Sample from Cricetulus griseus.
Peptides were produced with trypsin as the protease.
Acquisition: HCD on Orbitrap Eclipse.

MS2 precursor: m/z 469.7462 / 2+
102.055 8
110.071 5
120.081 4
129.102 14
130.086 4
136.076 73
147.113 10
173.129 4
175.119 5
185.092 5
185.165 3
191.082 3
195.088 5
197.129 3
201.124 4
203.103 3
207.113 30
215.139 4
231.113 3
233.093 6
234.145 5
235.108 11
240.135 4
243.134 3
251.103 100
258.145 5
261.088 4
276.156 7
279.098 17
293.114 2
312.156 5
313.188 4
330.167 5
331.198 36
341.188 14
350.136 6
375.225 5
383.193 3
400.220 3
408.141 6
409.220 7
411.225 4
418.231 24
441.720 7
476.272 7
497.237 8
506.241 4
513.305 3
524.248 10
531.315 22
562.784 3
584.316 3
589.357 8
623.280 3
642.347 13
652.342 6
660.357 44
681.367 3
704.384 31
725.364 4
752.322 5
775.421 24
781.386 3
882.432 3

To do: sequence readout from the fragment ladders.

Converting the precursor at m/z 469.7462 (2+) to neutral mass gives 937.478 Da.

y ions, from the C-terminus, starting at water plus a proton (19.018):
y1 147.113: +128.095 = K
y2 276.156: +129.043 = E
y3 375.225: +99.069 = V
y4 476.272: +101.047 = T
y5 589.357: +113.085 = L/I
y6 704.384: +115.027 = D
y7 775.421: +71.037 = A
From the final y ion to the full peptide (MH+): 163.06 = Y

We read the b series from the N-terminus, starting from a proton (1.007):
b2 235.108: +234.101 = a mass that would fit A + Y, or F + S, or H + P
b3 350.136: +115.028 = D

Match: YADLTVEK, calculated mass 937.476 Da. The steps do not tell L from I, so the letters chosen there are not shown by the ladders.

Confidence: confident
Fragment ions:
m/z 136.08: imm(Y)
m/z 704.38: y(6)
m/z 207.11: a(2)
m/z 775.42: y(7)
m/z 129.10: y(1)-H2O
m/z 235.11: b(2)
m/z 147.11: y(1)
m/z 589.36: y(5)
m/z 102.06: imm(E)
m/z 476.27: y(4)
m/z 276.16: y(2)
m/z 350.14: b(3)
m/z 312.16: internal DLT-H2O
m/z 330.17: internal DLT
m/z 375.23: y(3)
m/z 258.15: y(2)-H2O
m/z 130.09: y(1)-NH3
Another precursor seems to contribute: LGHGEEELETEKDFSR [z=4] - y(1) 175.12, y(3) 409.22, y(4) 524.25, b(6) 623.28, y(5) 652.34, b(7) 752.32, y(6) 781.39, y(7) 882.43